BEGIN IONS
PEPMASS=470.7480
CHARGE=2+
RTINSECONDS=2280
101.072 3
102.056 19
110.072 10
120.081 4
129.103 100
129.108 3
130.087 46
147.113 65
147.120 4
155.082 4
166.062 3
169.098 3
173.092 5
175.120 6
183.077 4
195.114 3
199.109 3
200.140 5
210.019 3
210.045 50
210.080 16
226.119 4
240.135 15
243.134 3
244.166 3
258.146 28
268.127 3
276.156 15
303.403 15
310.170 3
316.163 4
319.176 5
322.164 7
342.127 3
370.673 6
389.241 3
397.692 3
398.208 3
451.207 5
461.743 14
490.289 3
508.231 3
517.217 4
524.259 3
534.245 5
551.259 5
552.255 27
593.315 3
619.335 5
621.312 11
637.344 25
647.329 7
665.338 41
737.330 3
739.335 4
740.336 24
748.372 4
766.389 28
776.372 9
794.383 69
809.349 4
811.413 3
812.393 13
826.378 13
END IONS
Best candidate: (+27.99)-HRETLEK [fairly confident]
Mods: formylation on the N-terminus
Molecular formula: C39H65N13O14
Mass error: +4.3 ppm
Intensity explained: 67%
From protein: GM14349p (anon-WO0153538.36, Q9VAC1)
Organism: Drosophila melanogaster
Order taken from the database: none
Marked peaks: y1-H2O = 129.103 | b6 = 794.383 | y1 = 147.113 | y1-NH3 = 130.087 | b5 = 665.338 | a6 = 766.389 | y2-H2O = 258.146 | b4 = 552.255 | a5 = 637.344 | immonium E = 102.056 | y2 = 276.156 | precursor-H2O 2+ = 461.743 | immonium H = 110.072 | b6-H2O = 776.372 | b5-H2O = 647.329 | b2 = 322.164 | b4-H2O = 534.245 | b3 = 451.207 | y5 = 619.335 | b1 = 166.062 | b6 2+ = 397.692 | y5 2+ = 310.170 | a4 = 524.259 | y3 = 389.241 | y4 = 490.289 | internal-LE = 243.134

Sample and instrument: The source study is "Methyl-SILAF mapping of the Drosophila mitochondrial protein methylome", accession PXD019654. Sample from Drosophila melanogaster. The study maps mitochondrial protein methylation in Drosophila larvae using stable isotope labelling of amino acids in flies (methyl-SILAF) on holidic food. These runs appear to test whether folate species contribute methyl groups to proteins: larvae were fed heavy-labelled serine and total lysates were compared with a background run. Enzyme used for proteolysis: trypsin. The method of fragmentation was HCD.